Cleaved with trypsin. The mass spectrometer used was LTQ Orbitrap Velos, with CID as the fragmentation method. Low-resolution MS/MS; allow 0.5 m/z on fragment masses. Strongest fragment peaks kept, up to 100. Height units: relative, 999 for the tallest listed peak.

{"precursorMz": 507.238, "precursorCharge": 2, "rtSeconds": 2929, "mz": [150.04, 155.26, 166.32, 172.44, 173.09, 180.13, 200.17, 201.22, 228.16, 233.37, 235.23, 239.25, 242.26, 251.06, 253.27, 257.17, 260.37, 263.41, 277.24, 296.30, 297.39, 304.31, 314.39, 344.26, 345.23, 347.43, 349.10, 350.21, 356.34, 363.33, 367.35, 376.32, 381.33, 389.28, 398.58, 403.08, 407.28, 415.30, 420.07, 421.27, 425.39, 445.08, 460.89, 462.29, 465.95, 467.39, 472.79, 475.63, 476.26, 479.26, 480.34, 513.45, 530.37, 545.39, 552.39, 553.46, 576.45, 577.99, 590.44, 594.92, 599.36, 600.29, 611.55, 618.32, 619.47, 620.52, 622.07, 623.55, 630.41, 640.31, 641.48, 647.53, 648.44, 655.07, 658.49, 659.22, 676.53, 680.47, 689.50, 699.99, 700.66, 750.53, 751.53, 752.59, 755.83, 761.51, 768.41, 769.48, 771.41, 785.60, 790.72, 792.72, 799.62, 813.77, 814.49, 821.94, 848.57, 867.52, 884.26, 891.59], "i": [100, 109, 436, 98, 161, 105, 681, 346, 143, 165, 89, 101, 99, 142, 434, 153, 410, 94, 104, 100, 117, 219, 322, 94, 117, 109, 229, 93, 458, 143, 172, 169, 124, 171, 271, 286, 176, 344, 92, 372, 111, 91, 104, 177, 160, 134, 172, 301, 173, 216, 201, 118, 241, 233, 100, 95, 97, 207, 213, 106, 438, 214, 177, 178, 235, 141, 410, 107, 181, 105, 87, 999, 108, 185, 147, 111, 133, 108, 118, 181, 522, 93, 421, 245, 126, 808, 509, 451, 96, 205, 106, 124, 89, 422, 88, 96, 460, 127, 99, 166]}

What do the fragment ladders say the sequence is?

Precursor at m/z 507.238 and 2+, hence neutral mass 1012.461 Da.

y ions read from the C-terminal end; the starting point is water plus a proton (19.018):
y1 166.32: +147.30 = F
y2 253.27: +86.95 = S
y3 367.35: +114.08 = N
y4 530.37: +163.02 = Y
y5 658.49: +128.12 = K/Q
MH+ - last y ion: 354.98 = residues not identified by this step

b series, N-terminal residue first, counted from a proton (1.007):
b ion 356.34: +355.33 = residues not identified by this step
b ion 647.53: +291.19 = a gap (could be C(+57.02) + M, or K/Q + Y, in either order)
b ion 761.51: +113.98 = N
b ion 848.57: +87.06 = S
MH+ minus water minus the last b ion: 146.89 = F

These steps get as far as [gap 355.33](K/Q)YNSF, leaving the gaps open.

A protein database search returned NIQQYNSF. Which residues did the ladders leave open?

355.33: NIQ, 355.186 by calculation
Its calculated mass is 1012.461 Da, and the precursor gives 1012.461.

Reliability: 99%
Peaks accounted for:
ion	m/z
y1	166.32
a2	200.17
y2-H2O	235.23
y2	253.27
b3	356.34
y3	367.35
b4-NH3	467.39
y4	530.37
b5-NH3	630.41
b5	647.53
b5 13C	648.44
y5	658.49
b6	761.51
b7	848.57